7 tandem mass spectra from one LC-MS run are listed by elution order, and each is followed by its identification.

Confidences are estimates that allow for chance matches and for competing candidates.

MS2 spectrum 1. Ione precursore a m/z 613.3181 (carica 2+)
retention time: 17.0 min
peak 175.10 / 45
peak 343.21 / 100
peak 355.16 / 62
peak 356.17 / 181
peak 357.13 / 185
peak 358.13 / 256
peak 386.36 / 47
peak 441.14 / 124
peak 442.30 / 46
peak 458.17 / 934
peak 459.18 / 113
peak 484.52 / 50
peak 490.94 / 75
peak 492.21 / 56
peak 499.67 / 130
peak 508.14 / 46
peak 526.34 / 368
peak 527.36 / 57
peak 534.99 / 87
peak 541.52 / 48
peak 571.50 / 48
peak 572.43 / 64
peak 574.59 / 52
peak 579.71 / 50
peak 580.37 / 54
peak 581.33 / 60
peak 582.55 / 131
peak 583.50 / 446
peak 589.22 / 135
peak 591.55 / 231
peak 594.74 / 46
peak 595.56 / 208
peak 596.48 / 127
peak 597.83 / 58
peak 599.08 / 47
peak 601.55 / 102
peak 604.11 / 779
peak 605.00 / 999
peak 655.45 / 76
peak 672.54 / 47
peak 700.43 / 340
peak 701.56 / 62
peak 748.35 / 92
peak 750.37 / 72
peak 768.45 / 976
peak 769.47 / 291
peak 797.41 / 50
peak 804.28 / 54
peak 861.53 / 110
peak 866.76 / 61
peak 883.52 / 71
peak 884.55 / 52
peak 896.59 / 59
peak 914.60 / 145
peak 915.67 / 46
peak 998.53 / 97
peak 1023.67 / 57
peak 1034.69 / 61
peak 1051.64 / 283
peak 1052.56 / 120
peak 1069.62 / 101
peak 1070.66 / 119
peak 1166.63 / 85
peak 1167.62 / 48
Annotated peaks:
y(1) +R: 175.10
y(4) +LTH: 526.34
y(5) +E: 655.45
y(6) +I: 768.45
y(7) +D: 883.52
y(9) +GE: 1069.62
b(3) +RGE: 343.21
b(4) +D: 458.17
b(5) +I: 571.50
b(6) +E: 700.43
b(8) +LT: 914.60
b(9) +H: 1051.64
y(6)-18: 750.37
b(4)-17: 441.14
b(8)-18: 896.59
b(9)-17: 1034.69
a(9): 1023.67
parent-18^2: 604.11
b(4) M+1: 459.18
y(4) M+1: 527.36
b(6) M+1: 701.56
y(6) M+1: 769.47
y(7) M+1: 884.55
b(8) M+1: 915.67
b(9) M+1: 1052.56
Potential peptides:
1) RGEDIELTHR (prob. 99%)
Formula: C50H84N18O18; Calculated monoisotopic mass: 1224.6211 Da; Cleavages seen: 7 of 9

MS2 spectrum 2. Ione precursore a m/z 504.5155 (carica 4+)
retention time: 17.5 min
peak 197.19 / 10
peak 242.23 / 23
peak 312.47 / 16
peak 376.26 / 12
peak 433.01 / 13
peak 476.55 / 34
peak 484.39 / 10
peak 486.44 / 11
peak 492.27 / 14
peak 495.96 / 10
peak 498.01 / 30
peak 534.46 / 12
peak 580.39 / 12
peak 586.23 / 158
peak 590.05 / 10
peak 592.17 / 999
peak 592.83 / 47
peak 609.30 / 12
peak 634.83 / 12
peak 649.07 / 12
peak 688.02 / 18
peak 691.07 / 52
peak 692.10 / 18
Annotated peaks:
y(16)^3: 592.17
b(2) +IK: 242.23
y(16)-18^3: 586.23
Potential peptides:
1) IKPNEHTQAIIEQHGGSR (prob. 90%)
Formula: C85H139N29O28; Calculated monoisotopic mass: 2014.0344 Da; Cleavages seen: 1 of 17

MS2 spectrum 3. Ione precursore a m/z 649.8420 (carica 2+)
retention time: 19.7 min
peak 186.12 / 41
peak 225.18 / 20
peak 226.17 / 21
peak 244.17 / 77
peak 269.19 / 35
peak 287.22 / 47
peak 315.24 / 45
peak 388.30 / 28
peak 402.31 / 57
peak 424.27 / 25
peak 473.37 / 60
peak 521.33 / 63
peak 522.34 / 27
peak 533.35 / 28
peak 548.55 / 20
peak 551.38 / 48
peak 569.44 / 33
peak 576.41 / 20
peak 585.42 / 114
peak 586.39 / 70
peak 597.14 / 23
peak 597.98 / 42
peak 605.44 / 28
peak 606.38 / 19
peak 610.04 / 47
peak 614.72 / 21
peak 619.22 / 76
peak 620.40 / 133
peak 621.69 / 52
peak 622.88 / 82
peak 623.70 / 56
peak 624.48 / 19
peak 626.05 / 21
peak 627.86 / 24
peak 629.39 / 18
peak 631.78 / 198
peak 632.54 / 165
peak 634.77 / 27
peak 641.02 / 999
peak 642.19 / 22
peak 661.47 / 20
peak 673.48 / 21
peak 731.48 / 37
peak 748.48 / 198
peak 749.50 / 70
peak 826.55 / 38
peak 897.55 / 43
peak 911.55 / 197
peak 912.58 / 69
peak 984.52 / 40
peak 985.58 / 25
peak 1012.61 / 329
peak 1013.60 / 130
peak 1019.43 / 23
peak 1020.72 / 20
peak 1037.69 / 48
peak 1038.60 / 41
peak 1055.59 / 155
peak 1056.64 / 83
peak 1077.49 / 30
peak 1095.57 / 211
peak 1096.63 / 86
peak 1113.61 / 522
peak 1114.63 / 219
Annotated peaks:
y(2) +PK: 244.17
y(3) +A: 315.24
y(4) +S: 402.31
y(5) +A: 473.37
y(6) +F: 620.40
y(7) +Q: 748.48
y(8) +Y: 911.55
y(9) +T: 1012.61
y(10) +T: 1113.61
b(2) +GK: 186.12
b(3) +T: 287.22
b(4) +T: 388.30
b(5) +Y: 551.38
b(7) +QF: 826.55
b(8) +A: 897.55
b(9) +S: 984.52
b(10) +A: 1055.59
y(2)-18: 226.17
y(7)-17: 731.48
y(10)-18: 1095.57
b(3)-18: 269.19
b(5)-18: 533.35
b(6)-18: 661.47
parent-18^2: 641.02
y(7) M+1: 749.50
y(8) M+1: 912.58
b(9) M+1: 985.58
y(9) M+1: 1013.60
b(10) M+1: 1056.64
y(10) M+1: 1114.63
Potential peptides:
1) GKTTYQFASAPK (prob. 99%)
Formula: C59H91N15O18; Calculated monoisotopic mass: 1297.6667 Da; Cleavages seen: 9 of 11

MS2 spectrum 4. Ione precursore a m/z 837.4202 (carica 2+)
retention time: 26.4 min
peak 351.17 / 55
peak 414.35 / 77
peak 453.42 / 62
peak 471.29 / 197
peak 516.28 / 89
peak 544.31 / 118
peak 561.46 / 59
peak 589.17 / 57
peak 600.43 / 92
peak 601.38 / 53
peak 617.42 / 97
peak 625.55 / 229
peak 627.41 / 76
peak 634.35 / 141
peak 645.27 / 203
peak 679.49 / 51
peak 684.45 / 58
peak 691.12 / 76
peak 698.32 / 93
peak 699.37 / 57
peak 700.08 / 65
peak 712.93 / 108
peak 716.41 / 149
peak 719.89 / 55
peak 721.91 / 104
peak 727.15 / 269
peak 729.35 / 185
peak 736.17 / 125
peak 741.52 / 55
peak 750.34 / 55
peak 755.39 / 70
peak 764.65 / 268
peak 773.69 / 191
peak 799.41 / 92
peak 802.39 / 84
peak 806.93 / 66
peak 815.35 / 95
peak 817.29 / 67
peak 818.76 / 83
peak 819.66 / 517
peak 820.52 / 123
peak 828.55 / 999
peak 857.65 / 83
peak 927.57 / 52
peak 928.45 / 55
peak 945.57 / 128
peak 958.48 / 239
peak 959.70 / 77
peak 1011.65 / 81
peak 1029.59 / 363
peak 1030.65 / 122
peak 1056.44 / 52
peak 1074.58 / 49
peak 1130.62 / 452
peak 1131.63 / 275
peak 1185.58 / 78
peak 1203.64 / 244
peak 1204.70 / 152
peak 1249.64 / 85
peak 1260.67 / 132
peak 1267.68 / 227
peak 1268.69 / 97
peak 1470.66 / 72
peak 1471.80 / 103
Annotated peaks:
y(4): 414.35
y(5) +G: 471.29
y(6) +E: 600.43
y(7) +E: 729.35
y(8) +K: 857.65
y(9) +T: 958.48
y(10) +A: 1029.59
y(11) +T: 1130.62
y(12) +H: 1267.68
y(12)^2: 634.35
y(13)^2 +M: 700.08
y(14)^2 +F: 773.69
b(5): 544.31
b(6) +T: 645.27
b(7) +A: 716.41
b(8) +T: 817.29
b(9) +K: 945.57
b(10) +E: 1074.58
b(11) +E: 1203.64
b(12) +G: 1260.67
b(13)^2 +P: 679.49
b(14) +I: 1470.66
b(14)^2: 736.17
y(5)-18: 453.42
y(10)-18: 1011.65
y(12)-18: 1249.64
y(12)-18^2: 625.55
b(6)-18: 627.41
b(7)-18: 698.32
b(8)-18: 799.41
b(9)-18: 927.57
b(9)-17: 928.45
b(10)-18: 1056.44
b(11)-18: 1185.58
a(5): 516.28
a(6): 617.42
b(15)^2 or y(14)-18^2: 764.65
parent-18^2: 828.55
y(10) M+1: 1030.65
y(11) M+1: 1131.63
b(11) M+1: 1204.70
y(12) M+1: 1268.69
Potential peptides:
1) AGFMHTATKEEGPIGK (prob. 99%)
Formula: C73H116N20O23S; Calculated monoisotopic mass: 1672.8243 Da; Cleavages seen: 13 of 15

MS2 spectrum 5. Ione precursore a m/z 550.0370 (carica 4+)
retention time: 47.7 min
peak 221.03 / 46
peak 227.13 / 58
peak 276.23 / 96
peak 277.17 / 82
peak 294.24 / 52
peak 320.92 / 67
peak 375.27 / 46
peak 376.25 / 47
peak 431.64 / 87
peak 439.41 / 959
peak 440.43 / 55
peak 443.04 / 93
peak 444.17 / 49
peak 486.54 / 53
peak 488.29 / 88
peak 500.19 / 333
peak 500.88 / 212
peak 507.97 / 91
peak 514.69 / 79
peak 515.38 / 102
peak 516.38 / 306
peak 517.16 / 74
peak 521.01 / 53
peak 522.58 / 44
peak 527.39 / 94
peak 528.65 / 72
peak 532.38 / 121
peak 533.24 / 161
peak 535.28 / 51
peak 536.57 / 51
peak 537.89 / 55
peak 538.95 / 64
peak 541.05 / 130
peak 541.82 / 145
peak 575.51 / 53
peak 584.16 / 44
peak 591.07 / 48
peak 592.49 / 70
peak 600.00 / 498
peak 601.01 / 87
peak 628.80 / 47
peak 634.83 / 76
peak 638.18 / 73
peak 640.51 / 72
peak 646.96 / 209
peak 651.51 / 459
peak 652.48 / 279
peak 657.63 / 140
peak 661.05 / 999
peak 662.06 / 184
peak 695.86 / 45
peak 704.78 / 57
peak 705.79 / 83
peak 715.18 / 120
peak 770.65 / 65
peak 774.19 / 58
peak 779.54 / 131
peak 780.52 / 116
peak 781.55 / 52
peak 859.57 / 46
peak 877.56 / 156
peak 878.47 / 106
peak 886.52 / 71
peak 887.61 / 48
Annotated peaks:
y(2) +TR: 276.23
y(3) +V: 375.27
y(4) +I: 488.29
y(5) +Y: 651.51
y(6) +E: 780.52
y(7) +P: 877.56
y(7)^2: 439.41
y(8)^2 +H: 507.97
y(10)^2 +PS: 600.00
y(11)^2 +D: 657.63
y(12)^2 +D: 715.18
y(13)^2 +E: 779.54
b(4): 527.39
b(5) +I: 640.51
b(7)^2 +ED: 443.04
b(8)^2 +D: 500.19
b(10)^2 +PS: 592.49
b(11)^2 +H: 661.05
b(13)^3 +PE: 516.38
y(7)-18: 859.57
y(6) M+1: 781.55
y(7) M+1: 878.47
Potential peptides:
1) LREKIEDDPSHPEYIVTR (prob. 99%)
Formula: C96H153N27O32; Calculated monoisotopic mass: 2196.1175 Da; Cleavages seen: 12 of 17

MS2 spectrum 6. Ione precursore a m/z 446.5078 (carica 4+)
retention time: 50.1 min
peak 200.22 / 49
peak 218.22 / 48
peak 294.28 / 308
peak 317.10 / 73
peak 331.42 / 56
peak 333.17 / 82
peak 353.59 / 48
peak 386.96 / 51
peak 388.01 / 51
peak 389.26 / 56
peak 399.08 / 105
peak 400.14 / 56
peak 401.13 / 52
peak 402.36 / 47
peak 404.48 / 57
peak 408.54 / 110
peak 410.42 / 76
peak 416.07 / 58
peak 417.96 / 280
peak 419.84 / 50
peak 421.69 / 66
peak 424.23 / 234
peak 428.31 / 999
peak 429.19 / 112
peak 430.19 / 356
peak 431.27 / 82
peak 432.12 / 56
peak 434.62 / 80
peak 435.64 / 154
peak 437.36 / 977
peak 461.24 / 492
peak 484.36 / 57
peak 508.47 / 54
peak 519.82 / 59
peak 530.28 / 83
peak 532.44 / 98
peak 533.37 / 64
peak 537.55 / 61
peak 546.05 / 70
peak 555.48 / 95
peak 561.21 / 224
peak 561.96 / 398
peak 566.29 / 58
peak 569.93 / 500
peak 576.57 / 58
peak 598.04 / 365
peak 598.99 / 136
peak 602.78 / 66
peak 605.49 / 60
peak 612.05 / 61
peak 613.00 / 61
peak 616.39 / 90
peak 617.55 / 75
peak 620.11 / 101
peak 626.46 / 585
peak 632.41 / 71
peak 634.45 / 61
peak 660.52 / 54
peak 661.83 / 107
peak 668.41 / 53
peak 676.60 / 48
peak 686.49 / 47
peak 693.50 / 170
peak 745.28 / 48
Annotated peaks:
y(3) +ASR: 333.17
y(4) +Q: 461.24
y(5) +A: 532.44
b(5)^2: 294.28
b(6) +V: 686.49
b(10)^2: 569.93
b(11)^2 +I: 626.46
b(12)^2 +A: 661.83
b(6)-18: 668.41
Potential peptides:
1) EKLSEVKPLNIAQASR (prob. 90%)
Formula: C77H135N23O25; Calculated monoisotopic mass: 1781.9999 Da; Cleavages seen: 6 of 15

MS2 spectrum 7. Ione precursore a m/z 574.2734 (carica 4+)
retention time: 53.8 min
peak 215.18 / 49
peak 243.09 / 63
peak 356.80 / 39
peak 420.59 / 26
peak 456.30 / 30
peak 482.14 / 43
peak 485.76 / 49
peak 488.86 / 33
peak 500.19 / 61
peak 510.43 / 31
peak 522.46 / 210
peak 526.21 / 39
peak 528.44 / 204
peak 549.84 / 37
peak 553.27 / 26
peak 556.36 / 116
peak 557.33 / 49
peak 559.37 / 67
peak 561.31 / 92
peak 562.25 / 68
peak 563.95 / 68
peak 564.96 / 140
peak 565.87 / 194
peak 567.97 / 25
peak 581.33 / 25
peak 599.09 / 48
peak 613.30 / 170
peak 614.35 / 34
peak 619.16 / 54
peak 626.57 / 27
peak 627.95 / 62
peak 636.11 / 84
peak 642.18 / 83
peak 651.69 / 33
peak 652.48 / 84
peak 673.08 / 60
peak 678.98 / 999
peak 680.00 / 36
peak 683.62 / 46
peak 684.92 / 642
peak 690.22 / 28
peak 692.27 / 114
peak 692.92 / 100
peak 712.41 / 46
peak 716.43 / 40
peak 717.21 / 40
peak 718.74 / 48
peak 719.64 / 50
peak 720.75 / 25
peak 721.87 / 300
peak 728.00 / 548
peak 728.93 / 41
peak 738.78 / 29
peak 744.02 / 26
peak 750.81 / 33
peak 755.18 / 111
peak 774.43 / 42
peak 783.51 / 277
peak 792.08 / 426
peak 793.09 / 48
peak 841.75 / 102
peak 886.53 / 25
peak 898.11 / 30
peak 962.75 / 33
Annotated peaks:
y(9)^2: 563.95
y(10)^2 +Q: 627.95
y(11)^2 +E: 692.27
y(12)^2 +A: 728.00
y(13)^2 +Q: 792.08
y(14)^2 +V: 841.75
y(14)^3: 561.31
y(15)^2 +L: 898.11
y(16)^3 +E: 642.18
b(2) +IE: 243.09
b(4) +QE: 500.19
b(5) +L: 613.30
b(6) +V: 712.41
y(18)-18^3: 721.87
a(2): 215.18
y(8)^2 or y(13)^3: 528.44
b(5) M+1: 614.35
Potential peptides:
1) IEQELVQAEQAQHDHDFEK (prob. 99%)
Formula: C98H148N28O36; Calculated monoisotopic mass: 2293.0611 Da; Cleavages seen: 9 of 18

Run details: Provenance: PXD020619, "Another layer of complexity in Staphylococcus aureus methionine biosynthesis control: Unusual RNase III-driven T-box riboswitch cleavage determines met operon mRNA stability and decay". Sample source (organism): Staphylococcus aureus subsp. aureus str. Newman. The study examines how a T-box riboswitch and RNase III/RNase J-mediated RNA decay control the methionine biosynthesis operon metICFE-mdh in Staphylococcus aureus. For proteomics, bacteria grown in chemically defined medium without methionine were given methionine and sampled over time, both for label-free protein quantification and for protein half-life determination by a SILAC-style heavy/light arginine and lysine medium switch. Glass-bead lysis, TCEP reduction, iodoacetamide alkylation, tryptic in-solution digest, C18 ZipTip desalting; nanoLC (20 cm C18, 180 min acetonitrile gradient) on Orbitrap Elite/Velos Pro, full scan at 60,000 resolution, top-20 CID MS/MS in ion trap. Experimental condition: strain: Newman; material: cells; medium: chemically defined medium without methionine; treatment: methionine addition after methionine deprivation; dose: 10 mM methionine; time: 240 min after methionine addition; method: Orbitrap Elite, label-free. Proteins were cut into peptides with trypsin. Ion dissociation was performed by CID. Low-resolution MS/MS; allow 0.5 m/z on fragment masses.